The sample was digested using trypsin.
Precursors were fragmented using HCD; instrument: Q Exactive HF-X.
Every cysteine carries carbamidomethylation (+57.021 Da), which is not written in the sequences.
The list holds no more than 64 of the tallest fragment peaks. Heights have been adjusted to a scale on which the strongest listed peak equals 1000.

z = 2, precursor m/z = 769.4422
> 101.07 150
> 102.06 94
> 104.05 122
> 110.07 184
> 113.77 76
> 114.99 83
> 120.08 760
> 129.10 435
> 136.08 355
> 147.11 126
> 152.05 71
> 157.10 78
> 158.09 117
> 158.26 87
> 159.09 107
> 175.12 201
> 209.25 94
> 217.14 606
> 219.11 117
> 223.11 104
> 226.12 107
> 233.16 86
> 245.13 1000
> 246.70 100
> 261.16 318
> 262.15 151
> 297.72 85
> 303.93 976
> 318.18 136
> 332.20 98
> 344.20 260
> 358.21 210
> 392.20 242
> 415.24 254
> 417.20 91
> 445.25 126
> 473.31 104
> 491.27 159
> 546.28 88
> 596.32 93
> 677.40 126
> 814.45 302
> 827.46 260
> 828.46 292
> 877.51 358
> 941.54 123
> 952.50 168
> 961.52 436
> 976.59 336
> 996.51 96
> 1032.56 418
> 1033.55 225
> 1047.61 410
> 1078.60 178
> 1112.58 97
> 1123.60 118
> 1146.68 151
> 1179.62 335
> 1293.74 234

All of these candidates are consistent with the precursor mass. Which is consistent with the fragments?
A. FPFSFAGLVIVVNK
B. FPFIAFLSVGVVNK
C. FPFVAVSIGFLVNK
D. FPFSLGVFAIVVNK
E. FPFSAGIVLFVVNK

Answer: C, FPFVAVSIGFLVNK. Matched ions (b and y): 6 for A, 6 for B, 12 for C, 6 for D and 6 for E.

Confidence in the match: 0.99
What each peak is:
147.11  y1
261.16  y2
473.31  y4
677.40  y6
877.51  y8
976.59  y9
1047.61  y10
1146.68  y11
1293.74  y12
245.13  b2
392.20  b3
491.27  b4
129.10  y1-H2O
217.14  a2
318.18  int. FVA
344.20  int. PFV
415.24  int. PFVA
120.08  immonium F
Further peaks fit a co-eluting peptide: MLLFAFANALAQAR/2 at m/z 768.93, with y1 175.12, b3 358.21, y4 445.25, y8 814.45, y9 961.52, y10 1032.56, y11 1179.62